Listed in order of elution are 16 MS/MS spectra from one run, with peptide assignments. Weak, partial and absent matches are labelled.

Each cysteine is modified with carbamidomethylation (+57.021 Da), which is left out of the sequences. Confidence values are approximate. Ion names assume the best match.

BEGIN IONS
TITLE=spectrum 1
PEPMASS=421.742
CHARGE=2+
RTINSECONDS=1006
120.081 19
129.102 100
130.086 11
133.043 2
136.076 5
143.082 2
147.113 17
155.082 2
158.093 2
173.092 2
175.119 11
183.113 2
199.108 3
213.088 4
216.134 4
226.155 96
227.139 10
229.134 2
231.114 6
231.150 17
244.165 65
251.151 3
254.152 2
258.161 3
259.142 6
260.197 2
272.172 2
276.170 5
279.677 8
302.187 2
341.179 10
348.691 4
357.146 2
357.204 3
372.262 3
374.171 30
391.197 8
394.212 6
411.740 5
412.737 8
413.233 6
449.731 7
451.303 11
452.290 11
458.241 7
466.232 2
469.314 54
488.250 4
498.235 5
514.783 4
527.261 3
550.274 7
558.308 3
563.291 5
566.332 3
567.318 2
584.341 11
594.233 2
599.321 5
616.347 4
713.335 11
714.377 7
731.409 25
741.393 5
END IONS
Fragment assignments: no ion series assigned
Putative IDs: no peptide assigned
Neutral mass: 841.469 Da

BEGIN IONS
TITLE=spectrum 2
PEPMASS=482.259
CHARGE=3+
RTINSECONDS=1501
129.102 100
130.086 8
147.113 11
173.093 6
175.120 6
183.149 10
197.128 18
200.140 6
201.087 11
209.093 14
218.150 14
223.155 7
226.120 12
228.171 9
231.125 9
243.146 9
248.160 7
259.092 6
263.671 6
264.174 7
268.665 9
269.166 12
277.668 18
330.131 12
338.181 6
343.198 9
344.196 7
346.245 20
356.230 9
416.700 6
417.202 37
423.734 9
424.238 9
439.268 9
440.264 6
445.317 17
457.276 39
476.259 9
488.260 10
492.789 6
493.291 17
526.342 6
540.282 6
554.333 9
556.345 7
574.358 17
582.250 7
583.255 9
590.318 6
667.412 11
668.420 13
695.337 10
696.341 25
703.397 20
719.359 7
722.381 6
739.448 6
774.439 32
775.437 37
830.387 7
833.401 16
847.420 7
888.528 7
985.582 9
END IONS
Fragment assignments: no ion series assigned
Putative IDs: no peptide assigned
Neutral mass: 1443.755 Da
Seems to contain ions of: NKITPLAEEVKAK [z=3] - y1 147.11, y2 218.15, b2 243.15, y3 346.25, b3 356.23, y4 445.32, b4 457.28, b5 554.33, y5 574.36, b6 667.41, y6 703.40, y7 774.44

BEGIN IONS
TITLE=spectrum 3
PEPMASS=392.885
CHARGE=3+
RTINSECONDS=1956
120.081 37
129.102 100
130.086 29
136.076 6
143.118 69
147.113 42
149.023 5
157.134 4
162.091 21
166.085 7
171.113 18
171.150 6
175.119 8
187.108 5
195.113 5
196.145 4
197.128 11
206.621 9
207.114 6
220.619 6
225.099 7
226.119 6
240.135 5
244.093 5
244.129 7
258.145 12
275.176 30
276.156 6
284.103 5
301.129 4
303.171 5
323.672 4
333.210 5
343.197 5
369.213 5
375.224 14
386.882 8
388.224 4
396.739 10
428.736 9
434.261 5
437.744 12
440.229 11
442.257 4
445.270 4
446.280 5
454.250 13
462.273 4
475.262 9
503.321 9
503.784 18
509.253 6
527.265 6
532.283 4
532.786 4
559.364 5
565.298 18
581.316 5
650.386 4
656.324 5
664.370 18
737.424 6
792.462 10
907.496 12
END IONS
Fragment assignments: no ion series assigned
Putative IDs: not identified
Neutral mass: 1175.633 Da
Seems to contain ions of: AVVDKVMTSVK [z=3] - y1 147.11, b2 171.11, y4 434.26, y5 565.30, y6 664.37, y7 792.46, y8 907.50

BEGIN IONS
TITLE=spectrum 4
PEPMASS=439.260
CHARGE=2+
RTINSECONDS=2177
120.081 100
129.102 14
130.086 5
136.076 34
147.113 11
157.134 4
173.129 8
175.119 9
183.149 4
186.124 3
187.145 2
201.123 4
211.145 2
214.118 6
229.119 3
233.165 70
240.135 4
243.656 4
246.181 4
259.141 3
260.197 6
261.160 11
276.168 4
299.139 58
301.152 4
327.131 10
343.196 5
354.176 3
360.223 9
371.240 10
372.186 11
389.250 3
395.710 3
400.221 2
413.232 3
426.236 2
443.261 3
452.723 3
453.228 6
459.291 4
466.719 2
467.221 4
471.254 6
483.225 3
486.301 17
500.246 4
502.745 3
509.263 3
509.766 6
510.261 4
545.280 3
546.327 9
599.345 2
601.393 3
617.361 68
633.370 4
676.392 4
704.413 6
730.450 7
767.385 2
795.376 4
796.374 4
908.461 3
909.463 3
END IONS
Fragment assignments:
* 147.11 = y1 +K
* 246.18 = y2 +V
* 360.22 = y3 +N
* 459.29 = y4 +V
* 546.33 = y5 +S
* 617.36 = y6 +A
* 730.45 = y7 +I
* 261.16 = b2 +FI
* 129.10 = y1-H2O
* 130.09 = y1-NH3
* 343.20 = y3-NH3
* 599.35 = y6-H2O
* 233.17 = a2
* 186.12 = internal VN-CO
* 214.12 = internal VN
* 301.15 = internal SVN
* 372.19 = internal ASVN
* 400.22 = internal SVNV
* 120.08 = immonium F
Putative IDs:
- FIASVNVK (99%)
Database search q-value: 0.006; Source protein: Vitellogenin domain-containing protein (pum2, A0A8C4GTF6); Position in protein: 1718-1725; Neutral mass: 876.505 Da; Order not fixed by the main ion series: none

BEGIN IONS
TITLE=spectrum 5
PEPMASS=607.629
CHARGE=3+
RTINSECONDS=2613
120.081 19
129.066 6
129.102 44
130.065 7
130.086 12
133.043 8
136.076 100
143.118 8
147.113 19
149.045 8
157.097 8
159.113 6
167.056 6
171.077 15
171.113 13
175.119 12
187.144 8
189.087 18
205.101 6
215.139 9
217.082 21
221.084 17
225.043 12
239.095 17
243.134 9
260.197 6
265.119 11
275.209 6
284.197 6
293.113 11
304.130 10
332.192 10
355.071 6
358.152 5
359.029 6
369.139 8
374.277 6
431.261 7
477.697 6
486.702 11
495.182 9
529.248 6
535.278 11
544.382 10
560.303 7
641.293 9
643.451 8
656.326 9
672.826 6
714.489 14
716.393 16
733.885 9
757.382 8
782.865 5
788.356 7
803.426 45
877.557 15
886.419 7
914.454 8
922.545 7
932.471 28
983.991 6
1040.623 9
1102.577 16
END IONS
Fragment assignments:
* 175.12 = y1 +R
* 136.08 = immonium Y
Putative IDs:
- QIVEEEEEVNYRQR (50%)
- other (50%)
Neutral mass: 1819.865 Da
Probable second peptide in the scan: LGLESGVEVGQK [z=2] - y1 147.11, b2 171.11, b3 284.20, y3 332.19, y4 431.26, y5 560.30, y7 716.39, y8 803.43, y9 932.47, y11 1102.58

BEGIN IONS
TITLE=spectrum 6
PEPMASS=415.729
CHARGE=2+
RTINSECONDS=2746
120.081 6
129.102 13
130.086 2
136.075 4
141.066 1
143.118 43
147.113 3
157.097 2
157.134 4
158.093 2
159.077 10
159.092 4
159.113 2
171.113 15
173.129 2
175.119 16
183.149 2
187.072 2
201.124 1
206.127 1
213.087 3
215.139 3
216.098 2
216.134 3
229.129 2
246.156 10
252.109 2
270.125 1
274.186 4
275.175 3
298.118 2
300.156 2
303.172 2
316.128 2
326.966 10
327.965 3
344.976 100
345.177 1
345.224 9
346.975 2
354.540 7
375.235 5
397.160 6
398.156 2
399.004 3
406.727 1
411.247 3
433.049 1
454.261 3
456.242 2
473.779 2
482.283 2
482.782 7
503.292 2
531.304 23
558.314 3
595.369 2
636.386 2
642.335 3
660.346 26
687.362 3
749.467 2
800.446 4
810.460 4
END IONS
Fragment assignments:
* 175.12 = y1 +R
* 246.16 = y2 +A
* 345.22 = y3 +V
* 531.30 = y4 +W
* 660.35 = y5 +E
* 171.11 = b2 +GL
* 300.16 = b3 +E
* 158.09 = y1-NH3
* 229.13 = y2-NH3
* 642.34 = y5-H2O
* 143.12 = a2
* 406.73 = p-H2O^2
* 159.09 = immonium W
Putative IDs:
- GLEWVAR (75%)
- other (25%)
Neutral mass: 829.443 Da

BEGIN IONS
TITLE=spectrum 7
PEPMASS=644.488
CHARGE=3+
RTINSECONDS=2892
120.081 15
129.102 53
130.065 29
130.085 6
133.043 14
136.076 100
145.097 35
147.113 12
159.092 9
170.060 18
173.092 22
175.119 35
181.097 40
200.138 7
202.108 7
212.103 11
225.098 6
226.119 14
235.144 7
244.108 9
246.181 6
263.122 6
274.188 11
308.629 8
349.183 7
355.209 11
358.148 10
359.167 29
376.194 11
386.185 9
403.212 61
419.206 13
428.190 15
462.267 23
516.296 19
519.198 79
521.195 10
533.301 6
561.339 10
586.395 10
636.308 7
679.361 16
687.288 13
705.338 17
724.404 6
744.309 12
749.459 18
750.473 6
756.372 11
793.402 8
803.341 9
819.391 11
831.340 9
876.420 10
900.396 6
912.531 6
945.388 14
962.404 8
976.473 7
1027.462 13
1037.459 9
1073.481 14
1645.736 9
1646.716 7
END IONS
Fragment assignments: no ion series assigned
Putative IDs: not identified
Neutral mass: 1930.442 Da

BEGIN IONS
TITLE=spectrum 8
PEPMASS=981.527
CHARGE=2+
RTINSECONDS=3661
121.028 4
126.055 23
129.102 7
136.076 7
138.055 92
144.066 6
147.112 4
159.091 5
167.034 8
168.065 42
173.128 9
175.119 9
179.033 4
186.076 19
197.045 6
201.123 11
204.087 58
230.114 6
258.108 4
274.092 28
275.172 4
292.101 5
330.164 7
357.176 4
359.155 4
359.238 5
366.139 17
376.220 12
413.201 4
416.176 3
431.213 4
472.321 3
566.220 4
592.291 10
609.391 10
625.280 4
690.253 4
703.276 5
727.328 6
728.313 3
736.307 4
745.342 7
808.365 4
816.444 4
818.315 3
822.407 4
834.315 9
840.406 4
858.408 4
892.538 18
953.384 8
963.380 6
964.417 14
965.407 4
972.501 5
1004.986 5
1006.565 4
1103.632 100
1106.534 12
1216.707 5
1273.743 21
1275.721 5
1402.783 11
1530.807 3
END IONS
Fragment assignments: no ion series assigned
Putative IDs: no reliable match
Neutral mass: 1961.039 Da

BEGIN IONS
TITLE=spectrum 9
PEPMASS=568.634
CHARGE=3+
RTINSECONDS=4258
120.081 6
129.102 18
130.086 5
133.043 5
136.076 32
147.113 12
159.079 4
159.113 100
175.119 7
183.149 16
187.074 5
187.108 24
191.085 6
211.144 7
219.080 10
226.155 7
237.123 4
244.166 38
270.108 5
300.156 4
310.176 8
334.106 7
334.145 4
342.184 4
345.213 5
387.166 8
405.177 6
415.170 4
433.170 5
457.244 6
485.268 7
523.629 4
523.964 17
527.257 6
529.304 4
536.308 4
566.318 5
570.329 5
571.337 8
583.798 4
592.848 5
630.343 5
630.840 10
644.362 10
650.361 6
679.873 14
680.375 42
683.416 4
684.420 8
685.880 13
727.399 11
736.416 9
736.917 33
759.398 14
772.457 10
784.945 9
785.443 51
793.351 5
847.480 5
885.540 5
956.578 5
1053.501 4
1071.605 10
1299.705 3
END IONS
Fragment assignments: no ion series assigned
Putative IDs: no confident match
Neutral mass: 1702.880 Da

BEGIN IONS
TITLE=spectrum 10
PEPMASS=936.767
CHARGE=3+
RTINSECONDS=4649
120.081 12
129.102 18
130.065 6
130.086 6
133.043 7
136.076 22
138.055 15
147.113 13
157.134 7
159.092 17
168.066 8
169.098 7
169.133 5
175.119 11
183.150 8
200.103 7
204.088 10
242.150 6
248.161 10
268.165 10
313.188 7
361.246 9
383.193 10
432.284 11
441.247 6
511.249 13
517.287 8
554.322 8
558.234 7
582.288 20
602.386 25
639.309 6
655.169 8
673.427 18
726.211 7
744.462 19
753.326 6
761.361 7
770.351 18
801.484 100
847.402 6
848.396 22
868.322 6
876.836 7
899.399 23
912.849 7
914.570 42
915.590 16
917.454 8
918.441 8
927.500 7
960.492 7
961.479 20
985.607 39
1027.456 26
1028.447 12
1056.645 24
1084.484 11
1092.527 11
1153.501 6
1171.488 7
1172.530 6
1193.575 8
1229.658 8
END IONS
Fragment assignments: no ion series assigned
Putative IDs: unknown
Neutral mass: 2807.279 Da

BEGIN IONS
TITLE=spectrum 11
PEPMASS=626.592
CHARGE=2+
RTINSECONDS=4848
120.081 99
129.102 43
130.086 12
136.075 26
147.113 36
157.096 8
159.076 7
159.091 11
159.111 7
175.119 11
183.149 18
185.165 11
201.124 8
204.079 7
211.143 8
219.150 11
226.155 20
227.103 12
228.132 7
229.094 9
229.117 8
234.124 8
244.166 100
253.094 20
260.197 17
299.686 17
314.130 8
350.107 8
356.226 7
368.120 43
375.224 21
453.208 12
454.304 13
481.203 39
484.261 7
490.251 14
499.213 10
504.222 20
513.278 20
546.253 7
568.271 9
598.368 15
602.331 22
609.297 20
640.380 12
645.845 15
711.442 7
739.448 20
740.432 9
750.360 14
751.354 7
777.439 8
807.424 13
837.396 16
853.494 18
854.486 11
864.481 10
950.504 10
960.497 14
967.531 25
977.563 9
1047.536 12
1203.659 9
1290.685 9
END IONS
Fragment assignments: no ion series assigned
Putative IDs: none found
Neutral mass: 1251.169 Da

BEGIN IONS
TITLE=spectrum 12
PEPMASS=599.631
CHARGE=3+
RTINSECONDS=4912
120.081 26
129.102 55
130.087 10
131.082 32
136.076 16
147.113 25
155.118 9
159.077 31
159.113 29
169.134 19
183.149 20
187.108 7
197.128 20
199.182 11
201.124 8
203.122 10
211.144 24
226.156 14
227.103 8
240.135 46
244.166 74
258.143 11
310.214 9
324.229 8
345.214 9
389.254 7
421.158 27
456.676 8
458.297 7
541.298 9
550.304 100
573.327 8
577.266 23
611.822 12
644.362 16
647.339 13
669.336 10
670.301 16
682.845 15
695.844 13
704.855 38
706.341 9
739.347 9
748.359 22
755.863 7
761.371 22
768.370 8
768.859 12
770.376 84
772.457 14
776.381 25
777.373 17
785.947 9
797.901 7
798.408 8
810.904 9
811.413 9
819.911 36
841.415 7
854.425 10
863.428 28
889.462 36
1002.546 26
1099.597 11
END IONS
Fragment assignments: no ion series assigned
Putative IDs: unknown
Neutral mass: 1795.871 Da

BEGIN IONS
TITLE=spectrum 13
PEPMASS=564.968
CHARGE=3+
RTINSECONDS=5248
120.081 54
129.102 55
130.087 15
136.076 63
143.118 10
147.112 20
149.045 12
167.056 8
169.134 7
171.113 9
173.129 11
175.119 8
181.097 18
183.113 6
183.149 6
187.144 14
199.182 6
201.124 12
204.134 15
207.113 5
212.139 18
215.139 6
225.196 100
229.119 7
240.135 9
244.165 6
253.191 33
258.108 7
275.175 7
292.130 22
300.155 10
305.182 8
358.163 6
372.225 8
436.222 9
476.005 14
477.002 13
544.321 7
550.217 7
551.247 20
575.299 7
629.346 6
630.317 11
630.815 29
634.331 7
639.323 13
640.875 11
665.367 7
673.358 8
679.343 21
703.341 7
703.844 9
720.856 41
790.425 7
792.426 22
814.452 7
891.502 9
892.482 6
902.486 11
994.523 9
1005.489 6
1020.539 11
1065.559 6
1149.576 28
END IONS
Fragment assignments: no ion series assigned
Putative IDs: none found
Neutral mass: 1691.882 Da

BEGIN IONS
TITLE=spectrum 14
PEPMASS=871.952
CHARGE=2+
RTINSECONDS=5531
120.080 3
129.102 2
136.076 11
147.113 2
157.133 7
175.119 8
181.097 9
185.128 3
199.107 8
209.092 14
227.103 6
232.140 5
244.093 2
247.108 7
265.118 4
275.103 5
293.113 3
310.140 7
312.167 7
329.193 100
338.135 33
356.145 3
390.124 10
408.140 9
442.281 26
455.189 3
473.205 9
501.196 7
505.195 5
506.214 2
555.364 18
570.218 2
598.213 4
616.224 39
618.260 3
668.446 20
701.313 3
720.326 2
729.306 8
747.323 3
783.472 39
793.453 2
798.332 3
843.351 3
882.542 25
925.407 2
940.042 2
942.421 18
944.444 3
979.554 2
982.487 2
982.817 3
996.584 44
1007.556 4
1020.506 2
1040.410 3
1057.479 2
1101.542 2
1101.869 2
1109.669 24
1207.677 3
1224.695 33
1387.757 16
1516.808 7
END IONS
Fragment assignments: no ion series assigned
Putative IDs: unassigned
Neutral mass: 1741.889 Da

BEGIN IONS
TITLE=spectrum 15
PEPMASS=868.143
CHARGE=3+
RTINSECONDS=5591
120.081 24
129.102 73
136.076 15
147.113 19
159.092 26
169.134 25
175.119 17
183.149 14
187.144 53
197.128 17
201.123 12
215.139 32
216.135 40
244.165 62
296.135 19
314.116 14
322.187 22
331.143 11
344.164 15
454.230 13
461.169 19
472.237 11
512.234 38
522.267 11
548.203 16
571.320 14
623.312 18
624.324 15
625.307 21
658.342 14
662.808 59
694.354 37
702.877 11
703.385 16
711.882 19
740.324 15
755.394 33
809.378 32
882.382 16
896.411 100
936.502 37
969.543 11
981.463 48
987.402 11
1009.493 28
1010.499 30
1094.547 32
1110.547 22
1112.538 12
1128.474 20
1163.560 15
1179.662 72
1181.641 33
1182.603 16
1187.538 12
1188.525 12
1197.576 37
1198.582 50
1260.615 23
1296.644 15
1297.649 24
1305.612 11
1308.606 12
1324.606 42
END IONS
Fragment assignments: no ion series assigned
Putative IDs: no peptide assigned
Neutral mass: 2601.407 Da
Seems to contain ions of: TLQGAVSPM(+15.99)TDSVVSTISDATAEFR [z=3] - y1 175.12, b2 215.14, y2 322.19, y4 522.27, y5 623.31, y6 694.35, y7 809.38, y8 896.41, y9 1009.49, y10 1110.55, y11 1197.58, y12 1296.64

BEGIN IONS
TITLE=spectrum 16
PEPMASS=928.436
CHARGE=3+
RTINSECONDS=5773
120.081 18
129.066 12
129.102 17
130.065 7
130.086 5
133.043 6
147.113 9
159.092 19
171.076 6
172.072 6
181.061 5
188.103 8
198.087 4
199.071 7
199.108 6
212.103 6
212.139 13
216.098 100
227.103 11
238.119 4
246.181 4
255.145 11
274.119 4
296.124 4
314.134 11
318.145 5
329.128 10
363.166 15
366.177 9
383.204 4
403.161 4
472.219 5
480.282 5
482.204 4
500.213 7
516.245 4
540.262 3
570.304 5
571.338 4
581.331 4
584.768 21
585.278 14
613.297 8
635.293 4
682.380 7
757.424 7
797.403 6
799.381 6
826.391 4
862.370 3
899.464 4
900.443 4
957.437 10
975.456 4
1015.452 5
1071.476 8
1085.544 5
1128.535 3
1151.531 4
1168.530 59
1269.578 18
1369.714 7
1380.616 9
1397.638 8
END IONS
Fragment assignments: no ion series assigned
Putative IDs: unassigned
Neutral mass: 2782.286 Da

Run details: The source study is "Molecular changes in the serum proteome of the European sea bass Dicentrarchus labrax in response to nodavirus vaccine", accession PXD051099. Source species: Dicentrarchus labrax. The study characterises the serum proteome of European sea bass by shotgun proteomics and compares serum from fish vaccinated against red-spotted grouper nervous necrosis nodavirus (RGNNV) with serum from unvaccinated fish. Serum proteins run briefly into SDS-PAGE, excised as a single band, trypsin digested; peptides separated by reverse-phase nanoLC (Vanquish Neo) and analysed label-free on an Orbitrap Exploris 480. Recorded for this sample: material: blood serum. The peptides come from proteins digested with trypsin. The instrument used was Orbitrap Exploris 480.